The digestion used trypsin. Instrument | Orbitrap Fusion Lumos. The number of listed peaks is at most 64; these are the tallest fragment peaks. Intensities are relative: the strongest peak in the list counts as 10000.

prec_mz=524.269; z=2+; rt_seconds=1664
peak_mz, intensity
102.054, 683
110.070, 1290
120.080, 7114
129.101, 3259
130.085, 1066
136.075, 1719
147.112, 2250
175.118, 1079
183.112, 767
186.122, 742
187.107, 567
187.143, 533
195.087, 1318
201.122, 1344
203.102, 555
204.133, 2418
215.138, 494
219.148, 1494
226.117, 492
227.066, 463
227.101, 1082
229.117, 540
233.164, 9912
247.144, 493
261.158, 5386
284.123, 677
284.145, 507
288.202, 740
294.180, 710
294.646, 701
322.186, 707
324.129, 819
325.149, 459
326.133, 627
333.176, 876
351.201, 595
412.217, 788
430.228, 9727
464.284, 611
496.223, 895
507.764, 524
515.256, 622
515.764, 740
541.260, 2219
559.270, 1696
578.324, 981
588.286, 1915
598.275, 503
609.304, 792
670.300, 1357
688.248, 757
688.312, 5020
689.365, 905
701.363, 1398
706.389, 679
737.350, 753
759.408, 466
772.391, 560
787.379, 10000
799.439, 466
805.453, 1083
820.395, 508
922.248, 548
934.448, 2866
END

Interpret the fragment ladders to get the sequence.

The precursor, m/z 524.269 with charge state 2+, has neutral mass 1046.523 Da.

y series (read from the C-terminus; start 19.018, water plus a proton):
y1 147.112: +128.094 = K
y2 204.133: +57.021 = G
y3 333.176: +129.043 = E
y4 430.228: +97.052 = P
y5 559.270: +129.042 = E
y6 688.312: +129.042 = E
y7 787.379: +99.067 = V
y8 934.448: +147.069 = F
Beyond the last y ion, up to the whole peptide (MH+): 113.08 = L/I

Spectrum assigned to LFVEEPEGK (calc. 1046.528 Da). The ladders do not distinguish L from I.

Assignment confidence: 99%
Peak annotations: 147.112 is y1, 204.133 is y2, 333.176 is y3, 430.228 is y4, 559.270 is y5, 688.312 is y6, 787.379 is y7, 934.448 is y8, 261.158 is b2, 129.101 is y1-H2O, 130.085 is y1-NH3, 186.122 is y2-H2O, 187.107 is y2-NH3, 412.217 is y4-H2O, 541.260 is y5-H2O, 670.300 is y6-H2O, 233.164 is a2, 201.122 is internal-VE-CO, 219.148 is internal-FV-CO, 227.101 is internal-EP, 229.117 is internal-VE, 247.144 is internal-FV, 284.123 is internal-PEG, 102.054 is imm E, 120.080 is imm F
Probably mixed in: QDVQNLGFK [z=2] - 294.180 is y2, 351.201 is y3, 464.284 is y4, 578.324 is y5, 706.389 is y6, 805.453 is y7